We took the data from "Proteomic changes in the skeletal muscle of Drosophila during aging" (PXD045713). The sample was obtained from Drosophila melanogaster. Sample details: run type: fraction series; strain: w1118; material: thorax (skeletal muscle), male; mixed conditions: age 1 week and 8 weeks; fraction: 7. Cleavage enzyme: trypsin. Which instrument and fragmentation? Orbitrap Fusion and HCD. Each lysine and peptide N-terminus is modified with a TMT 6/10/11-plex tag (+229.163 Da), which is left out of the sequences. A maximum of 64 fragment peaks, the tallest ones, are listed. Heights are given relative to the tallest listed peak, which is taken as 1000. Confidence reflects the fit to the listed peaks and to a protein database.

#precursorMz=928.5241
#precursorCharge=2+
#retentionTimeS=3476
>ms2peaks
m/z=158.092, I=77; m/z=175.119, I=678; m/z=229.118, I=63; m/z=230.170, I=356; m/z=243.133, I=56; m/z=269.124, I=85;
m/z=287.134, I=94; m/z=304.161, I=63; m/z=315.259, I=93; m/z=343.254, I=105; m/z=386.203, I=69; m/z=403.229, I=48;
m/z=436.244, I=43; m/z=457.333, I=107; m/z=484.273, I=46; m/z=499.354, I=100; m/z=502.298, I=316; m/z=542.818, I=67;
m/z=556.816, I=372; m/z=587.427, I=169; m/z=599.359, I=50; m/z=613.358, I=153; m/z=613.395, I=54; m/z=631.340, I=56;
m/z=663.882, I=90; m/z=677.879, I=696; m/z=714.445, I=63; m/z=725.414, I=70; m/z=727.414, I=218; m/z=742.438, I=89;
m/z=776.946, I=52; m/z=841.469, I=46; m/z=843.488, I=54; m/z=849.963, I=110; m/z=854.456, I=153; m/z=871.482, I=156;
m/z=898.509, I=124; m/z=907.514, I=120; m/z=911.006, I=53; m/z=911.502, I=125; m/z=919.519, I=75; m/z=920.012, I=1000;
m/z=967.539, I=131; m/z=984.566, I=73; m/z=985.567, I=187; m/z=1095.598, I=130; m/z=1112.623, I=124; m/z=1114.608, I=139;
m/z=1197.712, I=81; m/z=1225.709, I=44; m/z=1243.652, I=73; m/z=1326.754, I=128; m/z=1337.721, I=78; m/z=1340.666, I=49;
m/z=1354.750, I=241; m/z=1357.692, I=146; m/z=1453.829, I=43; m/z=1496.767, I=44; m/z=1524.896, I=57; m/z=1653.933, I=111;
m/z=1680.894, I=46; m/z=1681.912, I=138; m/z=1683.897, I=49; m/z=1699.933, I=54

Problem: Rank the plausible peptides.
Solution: IRNEEIQIEVVER (near certain)

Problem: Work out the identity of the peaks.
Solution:
  920.012 p-NH3++
  677.879 b9++
  175.119 y1
  556.816 b7++
  230.170 whole tag
  502.298 y4
  1354.750 b9
  727.414 b10++
  985.567 y8
  871.482 b5
  613.358 b8++
  854.456 b5-NH3
  1357.692 y11
  1114.608 y9
  967.539 b6-NH3
  1095.598 b7-NH3
  1326.754 a9
  1112.623 b7
  343.254 b1
  499.354 b2
  287.134 y2-NH3
  315.259 a1
  742.438 b4
  1197.712 a8
  1337.721 b9-NH3
  158.092 y1-NH3
  919.519 p-H2O++
  984.566 b6
  1243.652 y10
  725.414 b4-NH3
  386.203 y3-NH3
  304.161 y2
  714.445 a4
  229.118 int EV
  243.133 int EI
  631.340 y5
  843.488 a5
  613.395 b3
  776.946 b11++
  1340.666 y11-NH3
  403.229 y3
  484.273 b6-NH3++
  841.469 b12++
  1225.709 b8
  1496.767 y12-NH3
  1453.829 b10

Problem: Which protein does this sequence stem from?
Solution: Flotillin-2 (Flo2, O61492), residues 265 to 277.